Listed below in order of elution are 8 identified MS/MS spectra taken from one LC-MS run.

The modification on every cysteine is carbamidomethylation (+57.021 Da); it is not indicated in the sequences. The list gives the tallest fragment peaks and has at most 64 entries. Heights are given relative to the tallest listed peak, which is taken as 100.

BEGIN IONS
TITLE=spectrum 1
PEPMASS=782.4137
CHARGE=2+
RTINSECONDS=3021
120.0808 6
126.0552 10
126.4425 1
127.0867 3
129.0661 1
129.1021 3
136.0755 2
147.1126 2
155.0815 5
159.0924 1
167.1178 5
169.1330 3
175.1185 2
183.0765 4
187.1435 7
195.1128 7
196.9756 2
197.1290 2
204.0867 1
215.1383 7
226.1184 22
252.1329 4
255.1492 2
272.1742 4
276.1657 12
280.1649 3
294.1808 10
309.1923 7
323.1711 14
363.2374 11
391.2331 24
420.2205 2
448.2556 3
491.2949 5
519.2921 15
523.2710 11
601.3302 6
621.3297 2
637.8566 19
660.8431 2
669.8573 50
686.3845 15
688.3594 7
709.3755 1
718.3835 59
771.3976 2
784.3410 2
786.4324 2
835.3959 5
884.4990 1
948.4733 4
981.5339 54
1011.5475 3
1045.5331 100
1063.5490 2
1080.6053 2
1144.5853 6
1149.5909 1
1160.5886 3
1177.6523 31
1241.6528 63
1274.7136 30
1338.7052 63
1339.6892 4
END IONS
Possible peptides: {"AGPPPVPLM[Oxidation]SPVETR": "secure"}
Chemical formula: C69H114N18O21S
Theoretical neutral mass: 1562.8127 Da
Precursor error: +0.1 ppm
Backbone bonds with an ion: 11 of 14
Source protein: SH3 domain-containing protein (SMACR_07376, A0A8S8ZRZ9)
Peaks accounted for: y9 = 1045.53 | y11 = 1241.65 | y12 = 1338.71 | y13^2 = 718.38 | y9-CH4SO = 981.53 | y12^2 = 669.86 | y11-CH4SO = 1177.65 | y12-CH4SO = 1274.71 | internal PPPV = 391.23 | b3 = 226.12 | y12-CH4SO^2 = 637.86 | b6 = 519.29 | y13-CH4SO^2 = 686.38 | b4 = 323.17 | y2 = 276.17 | y9^2 = 523.27 | internal PPV = 294.18 | y6 = 688.36 | internal PP = 195.11 | y5 = 601.33 | a6 = 491.29 | internal GP = 155.08 | y7 = 835.40 | internal PP-CO = 167.12 | internal GPP = 252.13 | y8 = 948.47 | internal GP-CO = 127.09 | internal PV-CO = 169.13 | y11^2 = 621.33 | y10-CH4SO = 1080.61 | b5 = 420.22 | internal PV = 197.13 | y7-CH4SO = 771.40 | y1 = 175.12 | b2 = 129.07 | y13-H2O^2 = 709.38

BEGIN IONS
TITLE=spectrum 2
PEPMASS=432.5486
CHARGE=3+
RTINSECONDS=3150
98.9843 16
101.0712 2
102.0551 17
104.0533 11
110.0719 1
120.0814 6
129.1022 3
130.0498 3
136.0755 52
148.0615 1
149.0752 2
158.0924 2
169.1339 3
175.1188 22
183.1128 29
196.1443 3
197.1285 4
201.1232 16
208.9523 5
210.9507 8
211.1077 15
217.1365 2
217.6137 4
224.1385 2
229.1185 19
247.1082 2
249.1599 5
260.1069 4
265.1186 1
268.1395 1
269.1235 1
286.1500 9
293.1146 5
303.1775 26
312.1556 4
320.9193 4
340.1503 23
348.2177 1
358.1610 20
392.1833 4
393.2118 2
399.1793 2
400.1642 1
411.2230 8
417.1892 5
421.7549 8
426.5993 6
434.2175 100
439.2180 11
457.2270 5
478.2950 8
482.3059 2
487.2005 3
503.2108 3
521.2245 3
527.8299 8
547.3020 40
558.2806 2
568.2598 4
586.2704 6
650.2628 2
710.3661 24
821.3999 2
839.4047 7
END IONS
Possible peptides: {"EVEVEYLMQR": "secure"}
Chemical formula: C56H90N14O19S
Theoretical neutral mass: 1294.6227 Da
Precursor error: +1.0 ppm
Backbone bonds with an ion: 8 of 9
Source protein: Chorismate mutase (SMACR_04794, A0A8S9A422)
Peaks accounted for: y3 = 434.22 | Y immonium = 136.08 | y4 = 547.30 | y2 = 303.18 | y5 = 710.37 | b3-H2O = 340.15 | y1 = 175.12 | b3 = 358.16 | b2 = 229.12 | a1 = 102.06 | a2 = 201.12 | b2-H2O = 211.11 | M immonium = 104.05 | b4-H2O = 439.22 | y2-NH3 = 286.15 | y6 = 839.40 | b5 = 586.27 | y3-NH3 = 417.19 | b4 = 457.23 | internal EY = 293.11 | internal MQ = 260.11 | y3^2 = 217.61 | internal VEY = 392.18 | b5-H2O = 568.26 | internal EVEY = 521.22 | Q immonium = 101.07 | y6-H2O = 821.40 | y1-NH3 = 158.09 | a5 = 558.28 | internal EY-CO = 265.12

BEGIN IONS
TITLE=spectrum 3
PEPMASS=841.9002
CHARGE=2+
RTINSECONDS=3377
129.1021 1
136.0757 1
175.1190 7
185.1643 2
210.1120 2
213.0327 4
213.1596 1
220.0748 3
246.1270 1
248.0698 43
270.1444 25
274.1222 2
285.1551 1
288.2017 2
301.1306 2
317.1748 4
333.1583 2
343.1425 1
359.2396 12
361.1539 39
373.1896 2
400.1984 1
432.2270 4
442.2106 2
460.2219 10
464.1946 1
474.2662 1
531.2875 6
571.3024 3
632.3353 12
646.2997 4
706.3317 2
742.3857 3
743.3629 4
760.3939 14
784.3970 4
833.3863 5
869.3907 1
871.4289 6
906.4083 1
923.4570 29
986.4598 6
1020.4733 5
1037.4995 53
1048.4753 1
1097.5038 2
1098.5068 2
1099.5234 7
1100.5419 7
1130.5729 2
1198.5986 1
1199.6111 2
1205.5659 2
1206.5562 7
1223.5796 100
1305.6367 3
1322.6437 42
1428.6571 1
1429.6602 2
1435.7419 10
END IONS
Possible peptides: {"SCIVWNYQTGDALR": "secure"}
Chemical formula: C73H111N21O23S
Theoretical neutral mass: 1681.7882 Da
Precursor error: -1.4 ppm
Backbone bonds with an ion: 12 of 13
Source protein: Pre-rRNA-processing protein IPI3 (SMACR_01251, A0A8S8ZHH3)
Peaks accounted for: y10 = 1223.58 | y9 = 1037.50 | b2 = 248.07 | y11 = 1322.64 | b3 = 361.15 | y8 = 923.46 | y7 = 760.39 | y6 = 632.34 | y3 = 359.24 | b4 = 460.22 | y12 = 1435.74 | y10-NH3 = 1206.56 | y1 = 175.12 | y5 = 531.29 | prec-NH3^2 = 833.39 | y9-NH3 = 1020.47 | b5 = 646.30 | a4 = 432.23 | y7-NH3 = 743.36 | a2 = 220.07 | y7-H2O = 742.39 | internal IV-CO = 185.16 | y2 = 288.20 | y10-H2O = 1205.57 | internal CI = 274.12 | a3 = 333.16 | b4-H2O = 442.21 | internal CIV = 373.19 | internal WN = 301.13 | internal CI-CO = 246.13 | internal VWN = 400.20 | Y immonium = 136.08 | y4 = 474.27 | internal WNY = 464.19 | b3-H2O = 343.14 | internal IV = 213.16
Another precursor seems to contribute: KM[Oxidation]MTPTYGPDGQVLDSPYTFTR/3 at m/z 841.06, with y6 = 784.40 | b7 = 869.39 | y7 = 871.43 | y8 = 986.46

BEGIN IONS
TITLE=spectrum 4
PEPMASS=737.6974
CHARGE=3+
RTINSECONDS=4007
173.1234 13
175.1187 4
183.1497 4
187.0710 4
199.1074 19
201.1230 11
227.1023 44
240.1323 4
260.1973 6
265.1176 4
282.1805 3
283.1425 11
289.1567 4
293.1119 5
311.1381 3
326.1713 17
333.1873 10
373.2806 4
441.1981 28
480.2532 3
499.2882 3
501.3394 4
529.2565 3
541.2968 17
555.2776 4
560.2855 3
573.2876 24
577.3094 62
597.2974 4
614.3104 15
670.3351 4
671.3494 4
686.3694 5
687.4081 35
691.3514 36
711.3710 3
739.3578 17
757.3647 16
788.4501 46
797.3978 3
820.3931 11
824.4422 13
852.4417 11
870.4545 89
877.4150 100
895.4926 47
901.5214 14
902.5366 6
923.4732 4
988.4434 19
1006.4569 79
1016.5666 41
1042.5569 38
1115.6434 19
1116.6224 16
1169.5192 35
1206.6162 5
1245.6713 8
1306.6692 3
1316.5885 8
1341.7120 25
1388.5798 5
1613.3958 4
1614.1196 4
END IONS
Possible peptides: {"VKAAEDPLAFYEGENPFGTR": "secure"}
Chemical formula: C100H147N25O32
Theoretical neutral mass: 2210.0644 Da
Precursor error: +2.7 ppm
Backbone bonds with an ion: 14 of 19
Source protein: Elongator complex protein 1 (SMACR_06237, A0A8S8ZUJ7)
Peaks accounted for: y8 = 877.42 | y9 = 1006.46 | y5 = 577.31 | b9 = 895.49 | b10 = 1042.56 | y6 = 691.35 | y10 = 1169.52 | y9-H2O = 988.44 | internal DPL = 326.17 | b6 = 614.31 | b8 = 824.44 | y7 = 820.39 | internal FY-CO = 283.14 | y3 = 333.19 | y11 = 1316.59 | internal YE = 293.11 | y5^2 = 289.16 | y1 = 175.12 | internal YE-CO = 265.12 | internal EG = 187.07 | y5-NH3 = 560.29 | internal FY = 311.14 | b5 = 499.29 | y4 = 480.25 | b7 = 711.37 | b3-NH3 = 282.18
Another precursor seems to contribute: SLEKDPSIPEVDLTGEQLLK/3 at m/z 737.73, with b2 = 201.12 | y2 = 260.20 | y3 = 373.28 | y4 = 501.34 | b5 = 573.29 | b6 = 670.34 | y7 = 788.45 | b8 = 870.45 | y9 = 1016.57

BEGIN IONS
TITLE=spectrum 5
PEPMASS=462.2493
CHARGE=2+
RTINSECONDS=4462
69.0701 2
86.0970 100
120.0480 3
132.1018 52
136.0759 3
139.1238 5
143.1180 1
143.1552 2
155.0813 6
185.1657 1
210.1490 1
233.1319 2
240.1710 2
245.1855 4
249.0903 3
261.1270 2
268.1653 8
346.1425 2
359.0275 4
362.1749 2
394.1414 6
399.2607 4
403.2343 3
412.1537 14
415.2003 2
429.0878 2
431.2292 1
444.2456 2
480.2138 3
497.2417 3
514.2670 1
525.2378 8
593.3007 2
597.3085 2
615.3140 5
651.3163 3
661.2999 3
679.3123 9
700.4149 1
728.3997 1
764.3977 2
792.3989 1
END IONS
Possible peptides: {"YTM[Oxidation]LPGLI": "secure"}
Chemical formula: C43H70N8O12S
Theoretical neutral mass: 922.4834 Da
Precursor error: +0.7 ppm
Backbone bonds with an ion: 4 of 7
Source protein: very-long-chain enoyl-CoA reductase (SMACR_04071, A0A8S8ZID6)
Peaks accounted for: L/I immonium = 86.10 | y1 = 132.10 | b3 = 412.15 | b6 = 679.31 | b4 = 525.24 | internal LPG = 268.17 | b3-H2O = 394.14 | internal PG = 155.08 | b6-CH4SO = 615.31 | y2 = 245.19 | y4 = 399.26 | a4 = 497.24 | Y immonium = 136.08 | a6 = 651.32 | b6-H2O = 661.30 | internal TM[Oxidation] = 249.09 | a7 = 764.40 | internal TM[Oxidation]L = 362.17 | internal M[Oxidation]L-CO = 233.13 | internal M[Oxidation]LPG = 415.20 | internal M[Oxidation]L = 261.13 | b7 = 792.40 | b7-CH4SO = 728.40

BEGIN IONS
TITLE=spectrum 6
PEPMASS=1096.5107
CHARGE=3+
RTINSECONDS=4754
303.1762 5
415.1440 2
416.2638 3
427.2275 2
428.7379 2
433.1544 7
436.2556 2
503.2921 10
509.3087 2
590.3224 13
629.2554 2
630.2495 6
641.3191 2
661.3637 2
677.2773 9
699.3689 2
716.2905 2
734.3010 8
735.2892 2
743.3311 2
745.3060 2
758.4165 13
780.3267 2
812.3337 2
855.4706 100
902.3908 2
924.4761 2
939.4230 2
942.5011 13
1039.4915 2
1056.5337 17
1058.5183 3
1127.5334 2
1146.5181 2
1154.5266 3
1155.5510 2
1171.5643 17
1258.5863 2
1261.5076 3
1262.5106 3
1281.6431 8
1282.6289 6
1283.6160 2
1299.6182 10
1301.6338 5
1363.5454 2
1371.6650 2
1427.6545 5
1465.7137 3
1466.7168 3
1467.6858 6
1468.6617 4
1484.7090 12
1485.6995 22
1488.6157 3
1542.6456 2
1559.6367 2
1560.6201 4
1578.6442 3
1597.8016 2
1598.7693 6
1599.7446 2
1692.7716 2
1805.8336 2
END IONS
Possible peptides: {"TDTDPFGPDDSLTGSAILGGAQDNSPPASSLQR": "secure"}
Chemical formula: C137H215N39O55
Theoretical neutral mass: 3286.5226 Da
Precursor error: -3.7 ppm
Backbone bonds with an ion: 18 of 32
Source protein: GYF domain-containing protein (SMACR_07280, A0A8S8ZI36)
Peaks accounted for: y8 = 855.47 | y30^2 = 1485.70 | y11 = 1171.56 | y10 = 1056.53 | y5 = 590.32 | y9 = 942.50 | y7 = 758.42 | y15 = 1484.71 | y12 = 1299.62 | y4 = 503.29 | b6 = 677.28 | b7 = 734.30 | y12-H2O = 1281.64 | b4 = 433.15 | y15-NH3 = 1467.69 | y2 = 303.18 | y15-H2O = 1466.72 | b12 isotope = 1262.51 | b12 = 1261.51 | y3 = 416.26 | b15-H2O = 1488.62 | y11-NH3 = 1154.53 | b16-H2O = 1559.64 | y16 = 1597.80 | b4-H2O = 415.14 | b7-H2O = 716.29 | internal PFGPDD = 629.26 | y6 = 661.36 | y9-H2O = 924.48 | y12-H2O^2 = 641.32

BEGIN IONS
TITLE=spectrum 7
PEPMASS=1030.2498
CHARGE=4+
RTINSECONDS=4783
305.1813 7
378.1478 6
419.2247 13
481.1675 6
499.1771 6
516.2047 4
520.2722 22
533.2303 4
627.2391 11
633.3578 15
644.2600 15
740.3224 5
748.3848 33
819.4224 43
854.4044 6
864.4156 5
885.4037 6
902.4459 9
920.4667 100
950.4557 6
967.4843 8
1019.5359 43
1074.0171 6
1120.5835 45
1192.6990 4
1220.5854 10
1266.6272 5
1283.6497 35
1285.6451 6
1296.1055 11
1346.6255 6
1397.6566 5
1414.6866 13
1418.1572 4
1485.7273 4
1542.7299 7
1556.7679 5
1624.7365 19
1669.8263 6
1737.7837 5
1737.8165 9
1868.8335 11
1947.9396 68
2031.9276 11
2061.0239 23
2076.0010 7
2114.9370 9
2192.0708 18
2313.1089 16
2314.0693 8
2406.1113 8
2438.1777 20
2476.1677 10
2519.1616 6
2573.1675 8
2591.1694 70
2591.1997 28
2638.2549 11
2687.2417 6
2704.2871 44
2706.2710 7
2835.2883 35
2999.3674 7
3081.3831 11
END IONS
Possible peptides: {"ANDGSAQPLLPSSGHHHPGGNPALYDIMYTVTADITNTGK": "secure"}
Chemical formula: C178H273N51O60S
Theoretical neutral mass: 4116.9600 Da
Precursor error: +2.5 ppm
Backbone bonds with an ion: 19 of 39
Source protein: Beta-glucosidase cel3A (SMACR_04515, A0A8S8ZR20)
Peaks accounted for: y9 = 920.47 | y11 = 1120.58 | b27 = 2704.29 | y10 = 1019.54 | y8 = 819.42 | y12 = 1283.65 | y7 = 748.38 | b26 = 2591.20 | y5 = 520.27 | b24 = 2313.11 | y6 = 633.36 | b7 = 644.26 | y4 = 419.22 | y13 = 1414.69 | b21 = 2031.93 | b26^2 = 1296.11 | b7-NH3 = 627.24 | b13-H2O = 1220.59 | b25 = 2476.17 | b10 = 967.48 | y3 = 305.18 | b9 = 854.40 | b6-NH3 = 499.18 | b10-NH3 = 950.46 | b27-NH3 = 2687.24 | y12-NH3 = 1266.63 | y13-NH3 = 1397.66 | b28^2 = 1418.16 | b6 = 516.20

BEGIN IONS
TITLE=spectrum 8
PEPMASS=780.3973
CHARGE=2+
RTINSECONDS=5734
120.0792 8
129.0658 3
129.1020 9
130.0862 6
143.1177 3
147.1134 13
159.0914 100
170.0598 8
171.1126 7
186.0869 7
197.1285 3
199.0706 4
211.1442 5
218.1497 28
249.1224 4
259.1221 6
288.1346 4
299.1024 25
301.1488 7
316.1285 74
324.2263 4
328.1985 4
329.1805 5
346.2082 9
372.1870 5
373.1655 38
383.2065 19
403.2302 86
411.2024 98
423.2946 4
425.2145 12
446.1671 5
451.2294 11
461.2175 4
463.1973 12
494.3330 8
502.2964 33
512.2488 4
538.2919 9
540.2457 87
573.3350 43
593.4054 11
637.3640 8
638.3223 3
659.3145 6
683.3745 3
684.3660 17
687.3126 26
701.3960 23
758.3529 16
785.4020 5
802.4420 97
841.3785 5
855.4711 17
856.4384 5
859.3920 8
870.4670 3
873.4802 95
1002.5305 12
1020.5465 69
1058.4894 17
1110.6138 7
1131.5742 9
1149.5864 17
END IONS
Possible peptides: {"[Gln->pyro-Glu]-QLWEFATQAVGQAK": "secure"}
Chemical formula: C72H106N18O21
Theoretical neutral mass: 1558.7780 Da
Precursor error: +1.3 ppm
Backbone bonds with an ion: 11 of 13
Source protein: Uncharacterized protein (SMACR_07795, A0A8S8ZK97)
Peaks accounted for: W immonium = 159.09 | b3 = 411.20 | y8 = 802.44 | y9 = 873.48 | b4 = 540.25 | y4 = 403.23 | internal WE = 316.13 | y10 = 1020.55 | y6 = 573.34 | y5 = 502.30 | y2 = 218.15 | b5 = 687.31 | y7 = 701.40 | a3 = 383.21 | y11 = 1149.59 | y7-NH3 = 684.37 | b9 = 1058.49 | y9-H2O = 855.47 | b6 = 758.35 | y1 = 147.11 | internal WEF = 463.20 | y10-H2O = 1002.53 | y3 = 346.21 | y11-H2O = 1131.57 | y1-H2O = 129.10 | b7 = 859.39 | F immonium = 120.08 | internal AV = 171.11 | internal ATQ = 301.15 | internal GQ = 186.09 | a5 = 659.31 | y1-NH3 = 130.09 | y3-NH3 = 329.18 | b7-H2O = 841.38 | internal ATQA = 372.19 | y3-H2O = 328.20 | a4 = 512.25 | internal WE-CO = 288.13 | a2 = 197.13 | internal AV-CO = 143.12

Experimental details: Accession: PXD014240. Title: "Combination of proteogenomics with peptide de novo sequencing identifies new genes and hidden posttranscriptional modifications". The biological material was derived from Sordaria macrospora. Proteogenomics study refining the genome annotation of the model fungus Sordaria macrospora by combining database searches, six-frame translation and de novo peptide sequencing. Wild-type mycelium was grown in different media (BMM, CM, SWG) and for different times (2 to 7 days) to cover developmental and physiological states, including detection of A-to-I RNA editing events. Sample conditions: strain: R19027 (wild type); genotype: wild type; genome: PRJNA391581; material: mycelium; time: 7 days; medium: BMM liquid medium; method: trypsin digestion, pH 8. For digestion, trypsin was used.